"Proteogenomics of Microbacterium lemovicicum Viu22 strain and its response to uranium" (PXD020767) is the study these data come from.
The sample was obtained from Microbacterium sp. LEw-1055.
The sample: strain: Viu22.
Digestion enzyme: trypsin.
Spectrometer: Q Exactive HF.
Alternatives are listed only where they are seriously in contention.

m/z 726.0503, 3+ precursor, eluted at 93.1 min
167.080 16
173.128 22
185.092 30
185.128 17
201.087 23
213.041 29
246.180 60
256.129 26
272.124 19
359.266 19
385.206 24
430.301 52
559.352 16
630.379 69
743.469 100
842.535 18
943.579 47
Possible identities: {"KTDDVAGDGTTTATVLAQ(+0.98)ALVK": "strong"}
PTMs: deamidation on Q18
Elemental formula: C92H158N24O36
Precursor mass error: +0.9 ppm
Intensity explained: 79%
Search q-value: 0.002
Order not fixed by the main ion series: K1-A13, V21-K22
Peak identities:
| m/z | ion |
|---|---|
| 185.128 | internal LA |
| 201.087 | internal AQ(+0.98) |
| 246.180 | y2 |
| 272.124 | internal AQ(+0.98)A |
| 359.266 | y3 |
| 385.206 | internal LAQ(+0.98)A |
| 430.301 | y4 |
| 559.352 | y5 |
| 630.379 | y6 |
| 743.469 | y7 |
| 842.535 | y8 |
| 943.579 | y9 |